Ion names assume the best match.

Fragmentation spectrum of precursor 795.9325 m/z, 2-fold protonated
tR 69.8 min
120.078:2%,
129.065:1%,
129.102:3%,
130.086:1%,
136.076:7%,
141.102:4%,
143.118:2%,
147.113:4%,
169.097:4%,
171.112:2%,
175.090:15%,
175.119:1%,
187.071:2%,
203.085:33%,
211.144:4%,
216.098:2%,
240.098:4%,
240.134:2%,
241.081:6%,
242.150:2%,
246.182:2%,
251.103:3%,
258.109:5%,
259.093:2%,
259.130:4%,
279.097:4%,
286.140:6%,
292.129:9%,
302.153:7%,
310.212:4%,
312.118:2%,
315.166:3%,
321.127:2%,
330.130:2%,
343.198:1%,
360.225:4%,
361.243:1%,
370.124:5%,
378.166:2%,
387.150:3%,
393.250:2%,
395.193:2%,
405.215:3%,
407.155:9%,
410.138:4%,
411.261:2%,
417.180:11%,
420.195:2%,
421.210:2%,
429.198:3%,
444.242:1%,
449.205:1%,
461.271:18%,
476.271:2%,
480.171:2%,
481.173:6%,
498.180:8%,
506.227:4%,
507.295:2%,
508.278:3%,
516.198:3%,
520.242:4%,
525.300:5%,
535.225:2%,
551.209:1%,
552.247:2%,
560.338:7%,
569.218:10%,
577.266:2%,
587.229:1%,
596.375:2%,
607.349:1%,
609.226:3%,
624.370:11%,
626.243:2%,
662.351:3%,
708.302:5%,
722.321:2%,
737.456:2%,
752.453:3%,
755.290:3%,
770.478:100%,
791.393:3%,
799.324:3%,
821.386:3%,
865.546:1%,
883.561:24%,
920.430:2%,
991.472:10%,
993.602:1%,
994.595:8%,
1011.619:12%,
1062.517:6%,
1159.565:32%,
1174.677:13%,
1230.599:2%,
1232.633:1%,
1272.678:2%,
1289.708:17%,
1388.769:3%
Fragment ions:
| m/z | ion |
|---|---|
| 147.113 | y1 +K |
| 246.182 | y2 +V |
| 360.225 | y3 +N |
| 461.271 | y4 +T |
| 560.338 | y5 +V |
| 770.478 | y7 +PL |
| 883.561 | y8 +I |
| 1011.619 | y9 +Q |
| 1174.677 | y10 +Y |
| 1289.708 | y11 +D |
| 1388.769 | y12 +V |
| 203.085 | b2 +MA |
| 302.153 | b3 +V |
| 417.180 | b4 +D |
| 708.302 | b6 +YQ |
| 821.386 | b7 +I |
| 129.102 | y1-H2O |
| 130.086 | y1-NH3 |
| 343.198 | y3-NH3 |
| 444.242 | y4-NH3 |
| 865.546 | y8-H2O |
| 993.602 | y9-H2O |
| 994.595 | y9-NH3 |
| 1272.678 | y11-NH3 |
| 175.090 | a2 |
| 143.118 | int(AV-CO) |
| 171.112 | int(AV) |
| 211.144 | int(IP) |
| 216.098 | int(TN) |
| 242.150 | int(QI) |
| 251.103 | int(DY-CO) |
| 279.097 | int(DY) |
| 286.140 | int(AVD) |
| 292.129 | int(YQ) |
| 310.212 | int(PLV) |
| 315.166 | int(VTN) |
| 378.166 | int(VDY) |
| 405.215 | int(YQI) |
| 407.155 | int(DYQ) |
| 411.261 | int(PLVT) |
| 449.205 | int(AVDY) |
| 506.227 | int(VDYQ) |
| 520.242 | int(DYQI) |
| 525.300 | int(PLVTN) |
| 624.370 | int(PLVTNV) |
| 136.076 | Imm-Y |
Match: MAVDYQIPLVTNVK (99%)
Mods: none
Precursor mass error: +1.1 ppm
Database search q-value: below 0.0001
Measured neutral mass: 1589.850 Da

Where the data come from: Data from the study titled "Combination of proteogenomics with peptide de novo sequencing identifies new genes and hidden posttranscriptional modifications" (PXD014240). The sample is from Sordaria macrospora. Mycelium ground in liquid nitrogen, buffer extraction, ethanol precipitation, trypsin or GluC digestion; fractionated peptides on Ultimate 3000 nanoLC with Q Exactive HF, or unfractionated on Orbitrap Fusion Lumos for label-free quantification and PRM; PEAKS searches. Sample conditions: strain: R19027 (wild type); genotype: wild type; genome: PRJNA391581; material: mycelium; time: 7 days; medium: BMM liquid medium; method: trypsin digestion, pH 8. The proteins had been digested by trypsin.